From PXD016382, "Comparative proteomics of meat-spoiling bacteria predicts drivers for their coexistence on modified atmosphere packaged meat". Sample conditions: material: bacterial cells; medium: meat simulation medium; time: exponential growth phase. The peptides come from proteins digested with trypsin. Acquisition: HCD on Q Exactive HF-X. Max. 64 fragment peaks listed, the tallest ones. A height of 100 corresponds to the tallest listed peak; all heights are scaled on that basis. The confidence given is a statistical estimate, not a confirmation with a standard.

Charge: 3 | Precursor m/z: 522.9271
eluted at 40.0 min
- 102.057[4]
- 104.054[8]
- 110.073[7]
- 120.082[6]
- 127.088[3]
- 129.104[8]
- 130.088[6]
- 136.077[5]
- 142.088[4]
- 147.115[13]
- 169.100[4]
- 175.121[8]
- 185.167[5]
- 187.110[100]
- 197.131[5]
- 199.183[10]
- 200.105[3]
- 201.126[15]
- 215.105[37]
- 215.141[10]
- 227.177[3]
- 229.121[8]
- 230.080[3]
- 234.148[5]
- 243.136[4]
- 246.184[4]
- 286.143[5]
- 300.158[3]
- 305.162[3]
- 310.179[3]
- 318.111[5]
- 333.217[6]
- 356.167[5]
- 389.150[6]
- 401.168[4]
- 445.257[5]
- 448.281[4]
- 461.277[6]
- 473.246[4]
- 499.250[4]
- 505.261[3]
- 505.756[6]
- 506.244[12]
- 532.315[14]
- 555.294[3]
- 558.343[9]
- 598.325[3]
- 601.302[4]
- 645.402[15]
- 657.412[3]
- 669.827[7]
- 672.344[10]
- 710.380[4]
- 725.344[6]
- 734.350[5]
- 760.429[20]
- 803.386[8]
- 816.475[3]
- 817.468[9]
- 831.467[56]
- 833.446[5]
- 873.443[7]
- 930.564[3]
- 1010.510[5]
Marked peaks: 147.115 [y1] | 246.184 [y2] | 448.281 [y4] | 710.380 [y6] | 873.443 [y7] | 1010.510 [y8] | 505.756 [y8²⁺] | 555.294 [y9²⁺] | 669.827 [y11²⁺] | 734.350 [y12²⁺] | 229.121 [b2] | 129.104 [y1-H2O] | 130.088 [y1-NH3] | 725.344 [y12-H2O²⁺] | 201.126 [a2] | 102.057 [imm(E)] | 110.073 [imm(H)] | 120.082 [imm(F)] | 136.077 [imm(Y)]
Candidate: VENDVHYFDTTVK
Estimated probability: 0.99
Mass error: +14.8 ppm
Explained intensity: 21%
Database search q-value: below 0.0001
Protein: Aminopeptidase (KII88_07135, A0AB35G084)
Location: 164-176
Neutral mass: 1565.759 Da
Likely also present: DVADLAQVSK (2+, m/z 523.29): 215.105 [b2] | 234.148 [y2] | 286.143 [b3] | 333.217 [y3] | 401.168 [b4] | 461.277 [y4] | 532.315 [y5] | 645.402 [y6] | 760.429 [y7] | 831.467 [y8]